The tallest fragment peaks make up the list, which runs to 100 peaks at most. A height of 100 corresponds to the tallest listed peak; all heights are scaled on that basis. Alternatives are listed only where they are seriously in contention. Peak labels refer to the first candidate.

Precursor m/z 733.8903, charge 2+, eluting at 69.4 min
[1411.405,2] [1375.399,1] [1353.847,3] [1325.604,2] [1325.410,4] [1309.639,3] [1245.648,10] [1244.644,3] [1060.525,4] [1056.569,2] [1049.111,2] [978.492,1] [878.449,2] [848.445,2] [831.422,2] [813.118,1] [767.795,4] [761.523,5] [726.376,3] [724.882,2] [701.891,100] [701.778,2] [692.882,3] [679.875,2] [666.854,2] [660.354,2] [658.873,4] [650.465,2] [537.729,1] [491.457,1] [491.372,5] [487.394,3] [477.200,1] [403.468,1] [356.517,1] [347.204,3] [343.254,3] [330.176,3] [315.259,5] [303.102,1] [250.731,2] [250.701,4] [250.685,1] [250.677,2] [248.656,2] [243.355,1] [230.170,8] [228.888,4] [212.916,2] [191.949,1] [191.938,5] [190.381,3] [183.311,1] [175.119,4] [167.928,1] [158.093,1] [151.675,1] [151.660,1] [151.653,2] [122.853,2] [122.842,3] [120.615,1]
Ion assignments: 175.119 (y1 +R), 347.204 (y3 +TA), 848.445 (y8), 343.254 (b1 +(tmt)-L), 878.449 (b6), 158.093 (y1-NH3), 330.176 (y3-NH3), 831.422 (y8-NH3), 1060.525 (y10-CH4SO), 315.259 (a1), 701.891 (precursor-CH4SO++), 724.882 (precursor-H2O++), 230.170 (tag ion)
Plausible peptides:
  (tmt)-LM(ox)ETSALETAR	90%
Modifications: a TMT 6/10/11-plex tag on the N-terminus and oxidation on M2
Explained intensity: 54%
Backbone bonds with an ion: 5 of 10
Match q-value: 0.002
Protein: Adapter protein MecA (mecA, A0A853J1N2)
Residues: 213-223
Order not fixed by the main ion series: M2-E3, T4-A6, L7-E8, T9-A10

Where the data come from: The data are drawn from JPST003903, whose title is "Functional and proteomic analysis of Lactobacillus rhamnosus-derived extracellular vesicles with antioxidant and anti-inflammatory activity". The sample originates from Lacticaseibacillus rhamnosus. The enzyme used for digestion was trypsin. Fragmentation method: HCD.